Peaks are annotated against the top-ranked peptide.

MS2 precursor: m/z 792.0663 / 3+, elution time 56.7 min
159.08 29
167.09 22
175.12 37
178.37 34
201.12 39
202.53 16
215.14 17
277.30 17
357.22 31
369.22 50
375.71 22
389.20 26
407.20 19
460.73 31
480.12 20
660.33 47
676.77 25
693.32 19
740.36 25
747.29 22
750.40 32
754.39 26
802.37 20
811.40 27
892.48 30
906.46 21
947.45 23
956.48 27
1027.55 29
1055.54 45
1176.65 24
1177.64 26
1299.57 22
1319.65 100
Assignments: 175.12 = y1, 369.22 = y3, 750.40 = y6, 375.71 = y6^2, 892.48 = y8, 1319.65 = y12, 660.33 = y12^2, 754.39 = b7, 956.48 = b9, 1055.54 = b10, 1027.55 = a10, 201.12 = internal TV
ID: NREPSVATTVPSQDAAHMLPPR 0.90
Modifications: none | Monoisotopic mass: 2373.1859 Da | Precursor mass error: -3.7 ppm | Cleavages seen: 7 of 21 | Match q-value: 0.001 | Order taken from the database: N1-A7, P11-D14, H17-L19

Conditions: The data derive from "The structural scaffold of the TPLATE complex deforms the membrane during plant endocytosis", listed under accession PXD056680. The sample under study is from Arabidopsis thaliana. Proteins were cut into peptides with trypsin.